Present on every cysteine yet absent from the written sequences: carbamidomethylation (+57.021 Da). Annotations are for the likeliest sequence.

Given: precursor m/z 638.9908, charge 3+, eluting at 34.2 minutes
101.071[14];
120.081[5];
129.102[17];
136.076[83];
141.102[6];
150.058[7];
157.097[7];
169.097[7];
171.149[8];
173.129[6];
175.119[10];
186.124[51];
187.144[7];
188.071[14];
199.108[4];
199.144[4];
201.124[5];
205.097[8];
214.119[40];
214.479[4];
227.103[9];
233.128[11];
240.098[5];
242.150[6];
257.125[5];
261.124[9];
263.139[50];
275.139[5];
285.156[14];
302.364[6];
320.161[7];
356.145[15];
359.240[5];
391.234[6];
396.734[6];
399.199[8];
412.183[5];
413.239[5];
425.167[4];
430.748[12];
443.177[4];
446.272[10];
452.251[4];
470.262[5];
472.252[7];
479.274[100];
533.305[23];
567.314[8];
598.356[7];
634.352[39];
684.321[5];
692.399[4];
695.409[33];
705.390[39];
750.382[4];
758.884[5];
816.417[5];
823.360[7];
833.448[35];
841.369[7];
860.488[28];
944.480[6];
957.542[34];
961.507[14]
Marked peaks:
175.119: y(1) +R
359.240: y(3) +AL
446.272: y(4) +S
533.305: y(5) +S
634.352: y(6) +T
705.390: y(7) +A
833.448: y(8) +Q
961.507: y(9) +Q
758.884: y(14)²⁺
214.119: b(2) +NV
285.156: b(3) +A
399.199: b(4) +N
841.369: b(8)
816.417: y(8)-NH3
944.480: y(9)-NH3
472.252: y(9)-H2O²⁺
823.360: b(8)-H2O
186.124: a(2)
356.145: internal PEE
412.183: internal ANPE
443.177: internal PEES
684.321: internal PEESLQ
101.071: immonium Q
Shortlist:
1. NVANPEESLQQATSSALR	99%
Modifications: none
Molecular formula: C78H131N25O31
Calculated monoisotopic mass: 1913.9443 Da
Mass error: +3.3 ppm
Matched intensity: 39%
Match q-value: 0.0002
From protein: Protein HflK (hflK, A0A378K252)
Location: 153-170
Protein's organism: Legionella pneumophila

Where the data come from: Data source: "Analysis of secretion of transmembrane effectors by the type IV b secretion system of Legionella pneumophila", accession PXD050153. Taxon: Legionella pneumophila. Proteins were cut into peptides with trypsin. How were the spectra acquired? On Q Exactive, using HCD.